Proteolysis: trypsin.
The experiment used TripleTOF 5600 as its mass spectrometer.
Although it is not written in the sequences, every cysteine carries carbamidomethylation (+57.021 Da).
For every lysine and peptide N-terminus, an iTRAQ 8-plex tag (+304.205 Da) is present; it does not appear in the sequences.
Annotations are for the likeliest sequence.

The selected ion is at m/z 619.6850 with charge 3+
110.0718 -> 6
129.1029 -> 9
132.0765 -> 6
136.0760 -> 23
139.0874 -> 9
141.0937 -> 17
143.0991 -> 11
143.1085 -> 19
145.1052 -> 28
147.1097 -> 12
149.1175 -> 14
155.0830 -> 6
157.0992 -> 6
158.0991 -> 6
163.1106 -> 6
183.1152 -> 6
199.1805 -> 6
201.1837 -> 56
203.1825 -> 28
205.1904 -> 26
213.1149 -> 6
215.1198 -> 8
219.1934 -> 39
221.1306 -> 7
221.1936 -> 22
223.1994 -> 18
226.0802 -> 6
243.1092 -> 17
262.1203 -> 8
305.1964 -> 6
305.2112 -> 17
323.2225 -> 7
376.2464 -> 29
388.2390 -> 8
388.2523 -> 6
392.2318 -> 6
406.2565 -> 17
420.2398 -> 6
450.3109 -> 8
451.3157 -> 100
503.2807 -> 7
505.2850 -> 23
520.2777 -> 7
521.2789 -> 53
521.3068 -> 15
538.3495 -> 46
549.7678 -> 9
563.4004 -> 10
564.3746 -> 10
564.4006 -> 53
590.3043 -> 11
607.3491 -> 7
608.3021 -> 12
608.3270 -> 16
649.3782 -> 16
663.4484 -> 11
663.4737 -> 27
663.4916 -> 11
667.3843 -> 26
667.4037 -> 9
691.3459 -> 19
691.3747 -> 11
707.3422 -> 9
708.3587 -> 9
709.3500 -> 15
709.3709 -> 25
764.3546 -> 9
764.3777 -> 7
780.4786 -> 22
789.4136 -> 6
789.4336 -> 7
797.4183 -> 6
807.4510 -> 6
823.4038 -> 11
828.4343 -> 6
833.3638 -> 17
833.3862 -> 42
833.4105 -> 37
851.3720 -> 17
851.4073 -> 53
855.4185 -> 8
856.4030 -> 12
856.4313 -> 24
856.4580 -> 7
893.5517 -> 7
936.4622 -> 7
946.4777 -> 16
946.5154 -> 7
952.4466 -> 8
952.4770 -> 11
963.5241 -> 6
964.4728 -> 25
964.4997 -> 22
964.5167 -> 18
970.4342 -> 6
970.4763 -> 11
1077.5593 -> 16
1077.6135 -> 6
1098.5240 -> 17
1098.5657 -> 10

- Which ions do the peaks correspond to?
  m/z 451.3157: y1 +K
m/z 538.3495: y2 +S
m/z 667.3843: y3 +E
m/z 780.4786: y4 +L
m/z 893.5517: y5 +L
m/z 376.2464: b1 +A
m/z 505.2850: b2 +E
m/z 707.3422: b4 +SD
m/z 764.3777: b5 +G
m/z 851.4073: b6 +S
m/z 964.4997: b7 +L
m/z 1077.5593: b8 +L
m/z 649.3782: y3-18
m/z 833.3862: b6-18
m/z 946.4777: b7-18
m/z 823.4038: a6
m/z 305.2112: cleaved tag

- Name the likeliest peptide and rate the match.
  AESDGSLLLESK - confident

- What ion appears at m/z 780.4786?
  The peak at m/z 780.4786 is y4: the last 4 residues (LESK), charge 1+.